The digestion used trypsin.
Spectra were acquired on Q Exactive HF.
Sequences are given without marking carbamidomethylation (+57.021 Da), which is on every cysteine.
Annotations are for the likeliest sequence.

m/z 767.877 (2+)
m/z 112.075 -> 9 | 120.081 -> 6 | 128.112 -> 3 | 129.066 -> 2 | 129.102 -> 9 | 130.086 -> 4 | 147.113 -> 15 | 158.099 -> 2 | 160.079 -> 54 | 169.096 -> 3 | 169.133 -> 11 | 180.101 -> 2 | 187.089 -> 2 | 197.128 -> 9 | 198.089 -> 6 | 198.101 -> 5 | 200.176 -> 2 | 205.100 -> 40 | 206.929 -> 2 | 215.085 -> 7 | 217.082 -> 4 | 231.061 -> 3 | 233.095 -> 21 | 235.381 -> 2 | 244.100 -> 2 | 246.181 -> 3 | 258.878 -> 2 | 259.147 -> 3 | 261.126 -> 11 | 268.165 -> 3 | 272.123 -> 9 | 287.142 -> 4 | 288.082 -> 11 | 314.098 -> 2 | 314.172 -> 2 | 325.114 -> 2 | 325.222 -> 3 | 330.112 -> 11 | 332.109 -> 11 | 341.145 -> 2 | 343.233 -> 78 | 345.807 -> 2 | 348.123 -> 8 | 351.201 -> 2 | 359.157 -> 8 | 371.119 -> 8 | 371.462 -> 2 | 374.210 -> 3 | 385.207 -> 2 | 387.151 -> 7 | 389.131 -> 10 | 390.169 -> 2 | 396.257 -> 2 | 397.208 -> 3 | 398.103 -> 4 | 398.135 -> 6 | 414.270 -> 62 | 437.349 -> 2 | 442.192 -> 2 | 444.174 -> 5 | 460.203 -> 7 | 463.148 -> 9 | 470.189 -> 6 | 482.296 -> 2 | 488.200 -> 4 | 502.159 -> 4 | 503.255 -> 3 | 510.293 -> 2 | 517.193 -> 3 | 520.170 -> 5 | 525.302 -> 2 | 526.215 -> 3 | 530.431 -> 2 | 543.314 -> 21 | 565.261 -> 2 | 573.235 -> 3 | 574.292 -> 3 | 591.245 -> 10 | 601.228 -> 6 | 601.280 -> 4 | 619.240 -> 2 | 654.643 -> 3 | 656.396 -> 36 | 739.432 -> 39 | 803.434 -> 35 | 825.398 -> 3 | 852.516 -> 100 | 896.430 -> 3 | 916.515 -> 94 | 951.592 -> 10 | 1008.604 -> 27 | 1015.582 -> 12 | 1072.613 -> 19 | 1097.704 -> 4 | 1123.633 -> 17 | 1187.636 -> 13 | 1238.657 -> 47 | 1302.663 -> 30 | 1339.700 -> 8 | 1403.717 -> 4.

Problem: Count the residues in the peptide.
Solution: The peptide has 14 residues.

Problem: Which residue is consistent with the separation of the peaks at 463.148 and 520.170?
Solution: For a gap of 57.022, the match is glycine (G), with residue mass 57.021.

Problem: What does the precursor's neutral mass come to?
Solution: 1533.739 Da. Working: subtract the proton mass 1.00728 from the m/z, then multiply by 2.

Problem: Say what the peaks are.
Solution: 147.113 is y1 | 246.181 is y2 | 343.233 is y3 | 414.270 is y4 | 543.314 is y5 | 656.396 is y6 | 803.434 is y7 | 916.515 is y8 | 1015.582 is y9 | 1072.613 is y10 | 1187.636 is y11 | 1302.663 is y12 | 1403.717 is y13 | 233.095 is b2 | 348.123 is b3 | 463.148 is b4 | 520.170 is b5 | 619.240 is b6 | 129.102 is y1-H2O | 130.086 is y1-NH3 | 325.222 is y3-H2O | 396.257 is y4-H2O | 525.302 is y5-H2O | 739.432 is y7-CH4SO | 852.516 is y8-CH4SO | 951.592 is y9-CH4SO | 1008.604 is y10-CH4SO | 1123.633 is y11-CH4SO | 1238.657 is y12-CH4SO | 1339.700 is y13-CH4SO | 215.085 is b2-H2O | 330.112 is b3-H2O | 502.159 is b5-H2O | 601.228 is b6-H2O | 205.100 is a2 | 591.245 is a6 | 169.096 is AP internal | 169.133 is PV-CO internal | 197.128 is PV internal | 217.082 is TD internal | 231.061 is DD internal | 261.126 is LM[Oxidation] internal | 268.165 is APV internal | 272.123 is DGV internal | 288.082 is DDG internal | 314.098 is TDD-H2O internal | 314.172 is LEA internal | 332.109 is TDD internal | 374.210 is LM[Oxidation]L internal | 385.207 is DGVL internal | 387.151 is DDGV internal | 389.131 is TDDG internal | 390.169 is M[Oxidation]LE internal | 397.208 is EAPV internal | 503.255 is LM[Oxidation]LE internal

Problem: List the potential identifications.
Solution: MTDDGVLM[Oxidation]LEAPVK (confidence 99%)